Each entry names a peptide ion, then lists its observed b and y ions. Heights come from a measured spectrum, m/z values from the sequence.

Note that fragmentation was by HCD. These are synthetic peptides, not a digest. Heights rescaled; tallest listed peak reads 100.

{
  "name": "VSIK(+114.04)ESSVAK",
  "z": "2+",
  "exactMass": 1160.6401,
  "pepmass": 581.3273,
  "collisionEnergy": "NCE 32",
  "m_z": [147.113, 187.108, 218.150, 317.218, 404.250, 431.735, 488.277, 491.282, 508.275, 531.793, 542.330, 620.325, 671.372, 758.404, 845.436, 862.463, 944.505, 975.547, 1015.542, 1062.579],
  "I": [23, 21, 35, 7, 9, 33, 65, 36, 3, 34, 5, 70, 4, 7, 6, 100, 3, 39, 3, 34],
  "ann": ["y(1)", "b(2)", "y(2)", "y(3)", "y(4)", "y(7)^2+", "y(8)^2+", "y(5)", "b(9)^2+", "y(9)^2+", "b(4)", "y(6)", "b(5)", "b(6)", "b(7)", "y(7)", "b(8)", "y(8)", "b(9)", "y(9)"]
}

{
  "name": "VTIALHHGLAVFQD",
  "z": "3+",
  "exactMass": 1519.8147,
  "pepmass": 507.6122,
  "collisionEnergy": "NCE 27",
  "m_z": [134.045, 201.123, 262.103, 385.245, 409.172, 415.238, 471.780, 507.298, 556.832, 630.367, 694.396, 772.446, 829.468, 942.552, 1013.589, 1112.657, 1259.726],
  "I": [20, 7, 5, 2, 2, 3, 16, 100, 67, 12, 4, 1, 1, 2, 9, 7, 1],
  "ann": ["y(1)", "b(2)", "y(2)", "b(4)", "y(3)", "b(8)^2+", "b(9)^2+", "b(10)^2+", "b(11)^2+", "b(12)^2+", "b(13)^2+", "b(7)", "b(8)", "b(9)", "b(10)", "b(11)", "b(12)"]
}

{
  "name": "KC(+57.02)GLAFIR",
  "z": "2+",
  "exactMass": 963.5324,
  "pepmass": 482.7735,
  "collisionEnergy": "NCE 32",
  "m_z": [175.119, 288.203, 289.133, 418.726, 435.271, 506.309, 619.393, 676.414, 790.428, 836.445],
  "I": [14, 2, 8, 3, 6, 15, 6, 66, 1, 100],
  "ann": ["y(1)", "y(2)", "b(2)", "y(7)^2+", "y(3)", "y(4)", "y(5)", "y(6)", "b(7)", "y(7)"]
}

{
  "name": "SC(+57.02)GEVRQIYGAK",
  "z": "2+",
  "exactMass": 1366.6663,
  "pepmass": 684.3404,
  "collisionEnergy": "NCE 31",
  "m_z": [147.113, 218.150, 248.070, 275.171, 305.091, 409.185, 434.134, 438.235, 465.727, 467.777, 551.319, 560.809, 575.769, 640.824, 679.377, 689.304, 817.362, 835.478, 930.446, 934.547, 1093.510, 1120.611, 1150.531, 1221.568],
  "I": [98, 55, 45, 100, 8, 24, 18, 76, 6, 24, 5, 22, 5, 41, 5, 18, 43, 22, 73, 32, 82, 70, 70, 90],
  "ann": ["y(1)", "y(2)", "b(2)", "y(3)", "b(3)", "b(7)^2+", "b(4)", "y(4)", "b(8)^2+", "y(8)^2+", "y(5)", "y(10)^2+", "b(10)^2+", "y(11)^2+", "y(6)", "b(6)", "b(7)", "y(7)", "b(8)", "y(8)", "b(9)", "y(10)", "b(10)", "b(11)"]
}

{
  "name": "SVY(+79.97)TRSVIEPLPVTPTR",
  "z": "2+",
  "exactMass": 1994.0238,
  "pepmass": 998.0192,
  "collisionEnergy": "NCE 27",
  "m_z": [175.119, 276.167, 373.219, 474.267, 670.388, 687.286, 732.930, 774.318, 783.454, 873.387, 880.525, 904.969, 986.471, 1009.568, 1115.513, 1122.652, 1221.720, 1308.752, 1325.650, 1521.771],
  "I": [10, 4, 32, 49, 69, 15, 9, 5, 19, 15, 100, 17, 38, 35, 77, 17, 7, 12, 47, 20],
  "ann": ["y(1)", "y(2)", "y(3)", "y(4)", "y(6)", "b(5)", "y(13)^2+", "b(6)", "y(14)^2+", "b(7)", "y(8)", "y(15)^2+", "b(8)", "y(9)", "b(9)", "y(10)", "y(11)", "y(12)", "b(11)", "b(13)"]
}

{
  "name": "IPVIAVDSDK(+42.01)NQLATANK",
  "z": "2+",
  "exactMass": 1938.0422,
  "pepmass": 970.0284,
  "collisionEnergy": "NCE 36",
  "m_z": [147.113, 211.144, 261.156, 310.213, 332.193, 423.297, 433.241, 494.334, 504.278, 593.402, 617.362, 661.851, 708.429, 745.420, 859.463, 1029.569, 1144.596, 1231.628, 1346.655, 1445.723, 1516.760, 1629.844],
  "I": [11, 72, 20, 100, 17, 20, 26, 11, 24, 2, 15, 3, 3, 7, 11, 8, 3, 10, 13, 9, 9, 3],
  "ann": ["y(1)", "b(2)", "y(2)", "b(3)", "y(3)", "b(4)", "y(4)", "b(5)", "y(5)", "b(6)", "y(6)", "b(12)^2+", "b(7)", "y(7)", "y(8)", "y(9)", "y(10)", "y(11)", "y(12)", "y(13)", "y(14)", "y(15)"]
}

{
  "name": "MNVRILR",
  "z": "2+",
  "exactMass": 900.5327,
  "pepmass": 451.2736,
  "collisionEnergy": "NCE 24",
  "m_z": [175.119, 246.091, 279.198, 288.203, 328.732, 345.159, 364.218, 385.753, 401.287, 501.260, 614.344, 656.457, 727.428],
  "I": [100, 36, 3, 10, 14, 7, 2, 9, 20, 14, 10, 2, 72],
  "ann": ["y(1)", "b(2)", "y(4)^2+", "y(2)", "y(5)^2+", "b(3)", "b(6)^2+", "y(6)^2+", "y(3)", "b(4)", "b(5)", "y(5)", "b(6)"]
}

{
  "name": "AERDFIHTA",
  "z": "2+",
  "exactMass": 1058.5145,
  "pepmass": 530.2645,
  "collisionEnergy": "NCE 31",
  "m_z": [191.103, 201.087, 310.145, 328.162, 357.188, 430.225, 435.217, 472.215, 485.741, 494.746, 619.283, 732.367, 869.426],
  "I": [19, 2, 24, 12, 2, 1, 50, 9, 37, 9, 19, 100, 17],
  "ann": ["y(2)", "b(2)", "b(5)^2+", "y(3)", "b(3)", "y(7)^2+", "b(7)^2+", "b(4)", "b(8)^2+", "y(8)^2+", "b(5)", "b(6)", "b(7)"]
}

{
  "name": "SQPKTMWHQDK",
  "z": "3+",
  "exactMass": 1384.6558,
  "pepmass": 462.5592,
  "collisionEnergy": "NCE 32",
  "m_z": [147.113, 216.098, 262.140, 264.132, 357.172, 390.198, 422.692, 473.216, 527.257, 537.263, 542.293, 585.790, 620.282, 673.334, 713.337, 844.377, 945.425, 1073.520],
  "I": [27, 83, 18, 8, 3, 24, 3, 10, 58, 32, 4, 100, 1, 2, 33, 23, 76, 14],
  "ann": ["y(1)", "b(2)", "y(2)", "y(4)^2+", "y(5)^2+", "y(3)", "y(6)^2+", "y(7)^2+", "y(4)", "y(8)^2+", "b(5)", "y(9)^2+", "b(10)^2+", "b(6)", "y(5)", "y(6)", "y(7)", "y(8)"]
}

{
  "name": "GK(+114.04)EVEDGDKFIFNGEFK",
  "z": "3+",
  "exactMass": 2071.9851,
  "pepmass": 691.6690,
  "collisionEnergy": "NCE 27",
  "m_z": [147.113, 294.181, 300.167, 429.209, 480.245, 528.278, 565.306, 651.330, 657.320, 708.843, 741.357, 772.347, 773.365, 822.899, 854.441, 887.420, 1001.509, 1008.489],
  "I": [21, 14, 16, 11, 6, 4, 8, 14, 6, 15, 27, 5, 29, 43, 28, 100, 17, 7],
  "ann": ["y(1)", "y(2)", "b(2)", "b(3)", "y(4)", "b(4)", "y(9)^2+", "y(11)^2+", "b(5)", "y(12)^2+", "y(6)", "b(6)", "y(13)^2+", "y(14)^2+", "y(7)", "y(15)^2+", "y(8)", "y(16)^2+"]
}

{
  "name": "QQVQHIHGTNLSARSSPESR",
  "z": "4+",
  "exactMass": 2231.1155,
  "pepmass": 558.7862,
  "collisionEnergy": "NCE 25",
  "m_z": [257.124, 262.151, 500.250, 537.945, 583.631, 602.307, 621.310, 626.317, 659.340, 681.342, 749.871],
  "I": [20, 40, 40, 20, 40, 10, 20, 40, 100, 50, 30],
  "ann": ["b(2)", "y(2)", "y(14)^3+", "y(15)^3+", "y(16)^3+", "y(11)^2+", "b(5)", "y(17)^3+", "y(18)^3+", "y(13)^2+", "y(14)^2+"]
}

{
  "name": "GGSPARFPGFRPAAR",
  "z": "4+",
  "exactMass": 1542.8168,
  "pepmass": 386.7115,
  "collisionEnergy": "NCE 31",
  "m_z": [115.050, 175.119, 202.082, 207.627, 291.168, 359.211, 387.722, 392.225, 414.246, 415.904, 436.248, 448.255, 457.242, 477.265, 496.272, 509.783],
  "I": [4, 8, 3, 3, 3, 2, 11, 3, 15, 40, 18, 100, 2, 17, 6, 6],
  "ann": ["b(2)", "y(1)", "b(3)", "y(4)^2+", "y(8)^3+", "y(6)^2+", "y(7)^2+", "y(10)^3+", "y(4)", "y(11)^3+", "y(8)^2+", "y(12)^3+", "b(14)^3+", "y(13)^3+", "y(14)^3+", "y(9)^2+"]
}